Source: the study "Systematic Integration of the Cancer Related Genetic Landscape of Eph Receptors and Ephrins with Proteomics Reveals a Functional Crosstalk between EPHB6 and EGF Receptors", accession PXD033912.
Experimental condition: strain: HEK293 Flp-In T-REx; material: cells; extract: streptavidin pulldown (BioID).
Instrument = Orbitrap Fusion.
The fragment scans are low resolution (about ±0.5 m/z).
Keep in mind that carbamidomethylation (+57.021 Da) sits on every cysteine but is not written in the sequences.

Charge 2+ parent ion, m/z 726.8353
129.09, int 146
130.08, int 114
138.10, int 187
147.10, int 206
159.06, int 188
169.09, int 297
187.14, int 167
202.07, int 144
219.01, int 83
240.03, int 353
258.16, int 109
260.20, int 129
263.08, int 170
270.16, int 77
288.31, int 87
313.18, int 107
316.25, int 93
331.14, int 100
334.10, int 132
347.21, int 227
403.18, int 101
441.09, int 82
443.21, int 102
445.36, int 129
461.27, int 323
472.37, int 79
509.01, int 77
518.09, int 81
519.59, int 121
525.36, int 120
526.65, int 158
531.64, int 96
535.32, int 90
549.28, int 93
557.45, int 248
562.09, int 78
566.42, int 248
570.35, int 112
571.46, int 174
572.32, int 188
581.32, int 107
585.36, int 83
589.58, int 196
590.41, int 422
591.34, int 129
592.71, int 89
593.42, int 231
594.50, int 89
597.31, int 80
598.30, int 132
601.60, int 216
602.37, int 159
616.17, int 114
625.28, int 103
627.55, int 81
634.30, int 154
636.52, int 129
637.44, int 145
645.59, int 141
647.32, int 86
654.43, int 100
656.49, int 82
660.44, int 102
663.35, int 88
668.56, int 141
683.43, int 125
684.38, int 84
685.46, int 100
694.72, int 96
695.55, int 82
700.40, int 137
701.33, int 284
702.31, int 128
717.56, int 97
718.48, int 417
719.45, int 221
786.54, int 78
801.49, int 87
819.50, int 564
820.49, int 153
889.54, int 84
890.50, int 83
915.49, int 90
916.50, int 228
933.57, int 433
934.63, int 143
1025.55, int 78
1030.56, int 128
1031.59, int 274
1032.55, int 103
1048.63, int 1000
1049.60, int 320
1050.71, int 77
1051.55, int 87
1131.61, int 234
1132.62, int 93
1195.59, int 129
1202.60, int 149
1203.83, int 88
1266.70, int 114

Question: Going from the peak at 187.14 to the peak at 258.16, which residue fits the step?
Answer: A gap of 71.02 fits alanine (A), residue mass 71.04.

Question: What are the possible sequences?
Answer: VSAM[+15.9949]DNTQENSLK
Confidence in the match: 0.99

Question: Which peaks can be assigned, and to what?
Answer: {"147.10": "y1", "169.09": "b2-H2O", "187.14": "b2", "258.16": "b3", "260.20": "y2", "347.21": "y3", "461.27": "y4", "590.41": "y5", "591.34": "y5 isotope", "598.30": "y10++", "634.30": "b6", "700.40": "y6-H2O", "718.48": "y6", "719.45": "y6 isotope", "801.49": "y7-H2O", "819.50": "y7", "820.49": "y7 isotope", "915.49": "y8-H2O", "916.50": "y8-NH3", "933.57": "y8", "934.63": "y8 isotope", "1030.56": "y9-H2O", "1031.59": "y9-NH3", "1032.55": "y9-NH3 isotope", "1048.63": "y9", "1049.60": "y9 isotope", "1195.59": "y10", "1266.70": "y11"}

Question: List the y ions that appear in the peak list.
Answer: y1, y2, y3, y4, y5, y6, y7, y8, y9, y10 and y11.

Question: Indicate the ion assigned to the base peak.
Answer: The peak at m/z 1048.63 is the ion y9, which here means the last 9 residues (DNTQENSLK), charge 1+.